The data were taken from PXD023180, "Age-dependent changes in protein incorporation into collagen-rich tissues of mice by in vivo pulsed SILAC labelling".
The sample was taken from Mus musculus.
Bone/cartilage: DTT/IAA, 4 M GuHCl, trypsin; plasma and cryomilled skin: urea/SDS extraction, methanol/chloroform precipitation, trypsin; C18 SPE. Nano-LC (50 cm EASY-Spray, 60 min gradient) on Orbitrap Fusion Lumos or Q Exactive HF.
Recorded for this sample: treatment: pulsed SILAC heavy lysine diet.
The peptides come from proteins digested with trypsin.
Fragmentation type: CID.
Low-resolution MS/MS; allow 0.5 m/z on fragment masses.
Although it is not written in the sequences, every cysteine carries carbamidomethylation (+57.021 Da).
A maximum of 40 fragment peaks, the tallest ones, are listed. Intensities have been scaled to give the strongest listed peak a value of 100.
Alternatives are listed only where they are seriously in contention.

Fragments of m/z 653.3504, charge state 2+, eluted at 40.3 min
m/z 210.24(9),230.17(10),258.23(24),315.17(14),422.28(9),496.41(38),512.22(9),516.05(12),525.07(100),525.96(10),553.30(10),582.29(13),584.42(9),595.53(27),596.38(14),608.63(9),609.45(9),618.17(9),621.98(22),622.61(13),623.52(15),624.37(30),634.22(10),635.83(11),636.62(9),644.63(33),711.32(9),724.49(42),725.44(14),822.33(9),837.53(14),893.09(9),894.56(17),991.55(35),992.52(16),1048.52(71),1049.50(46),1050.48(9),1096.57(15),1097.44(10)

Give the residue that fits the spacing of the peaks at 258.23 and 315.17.
Taking the difference yields 56.94, in agreement with glycine (G), residue mass 57.02.

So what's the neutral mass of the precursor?
Neutral mass: 1304.686 Da; formula: (m/z − 1.00728) × 2.

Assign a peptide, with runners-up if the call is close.
AWGPGLETGQVGK(+6)
Probability correct: 0.99

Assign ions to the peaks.
  210.24 y2
  230.17 a2
  258.23 b2
  315.17 b3
  496.41 y10^2+
  525.07 y11^2+
  582.29 b6
  595.53 y6
  644.63 parent-H2O^2+
  711.32 b7
  724.49 y7
  725.44 y7 isotope
  837.53 y8
  894.56 y9
  991.55 y10
  992.52 y10 isotope
  1048.52 y11
  1049.50 y11 isotope
  1096.57 b11
  1097.44 b11 isotope

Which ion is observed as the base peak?
At m/z 525.07 the ion is y11^2+, which denotes the last 11 residues (GPGLETGQVGK), charge 2+.

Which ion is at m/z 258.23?
That peak, m/z 258.23, is b2: the first 2 residues (AW), charge 1+.